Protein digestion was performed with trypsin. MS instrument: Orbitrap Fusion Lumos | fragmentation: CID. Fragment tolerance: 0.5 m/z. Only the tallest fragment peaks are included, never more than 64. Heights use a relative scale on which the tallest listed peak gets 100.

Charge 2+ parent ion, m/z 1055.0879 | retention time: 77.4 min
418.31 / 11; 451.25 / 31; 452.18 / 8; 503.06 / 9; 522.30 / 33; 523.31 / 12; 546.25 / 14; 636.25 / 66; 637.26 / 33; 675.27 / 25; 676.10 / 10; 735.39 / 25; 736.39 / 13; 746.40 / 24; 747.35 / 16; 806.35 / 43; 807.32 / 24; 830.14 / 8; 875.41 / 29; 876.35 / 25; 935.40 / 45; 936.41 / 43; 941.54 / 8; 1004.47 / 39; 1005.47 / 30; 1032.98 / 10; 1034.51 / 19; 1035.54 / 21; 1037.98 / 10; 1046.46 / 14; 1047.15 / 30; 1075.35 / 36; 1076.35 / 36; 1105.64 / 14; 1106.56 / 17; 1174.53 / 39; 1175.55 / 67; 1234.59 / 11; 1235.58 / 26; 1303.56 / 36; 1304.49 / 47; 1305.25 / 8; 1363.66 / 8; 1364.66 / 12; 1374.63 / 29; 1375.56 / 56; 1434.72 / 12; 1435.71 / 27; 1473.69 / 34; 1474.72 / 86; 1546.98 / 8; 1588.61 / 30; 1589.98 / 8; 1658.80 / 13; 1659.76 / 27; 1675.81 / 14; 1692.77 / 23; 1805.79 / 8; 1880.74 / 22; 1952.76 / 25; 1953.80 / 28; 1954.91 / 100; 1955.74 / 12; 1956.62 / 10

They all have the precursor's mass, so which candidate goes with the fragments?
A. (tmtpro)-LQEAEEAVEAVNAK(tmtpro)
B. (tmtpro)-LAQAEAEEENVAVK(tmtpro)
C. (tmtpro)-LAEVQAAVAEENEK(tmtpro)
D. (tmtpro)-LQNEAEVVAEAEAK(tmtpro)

(tmtpro)-LQEAEEAVEAVNAK(tmtpro), option A. Matched b and y ions per candidate: 23 for A, 4 for B, 4 for C and 5 for D.

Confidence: high
Peak assignments: 418.31 (b1) | 451.25 (y1) | 452.18 (y1 M+1) | 522.30 (y2) | 523.31 (y2 M+1) | 546.25 (b2) | 636.25 (y3) | 637.26 (y3 M+1) | 675.27 (b3) | 676.10 (b3 M+1) | 735.39 (y4) | 736.39 (y4 M+1) | 746.40 (b4) | 806.35 (y5) | 807.32 (y5 M+1) | 875.41 (b5) | 935.40 (y6) | 1004.47 (b6) | 1005.47 (b6 M+1) | 1034.51 (y7) | 1075.35 (b7) | 1105.64 (y8) | 1174.53 (b8) | 1234.59 (y9) | 1303.56 (b9) | 1363.66 (y10) | 1374.63 (b10) | 1434.72 (y11) | 1473.69 (b11) | 1658.80 (b13)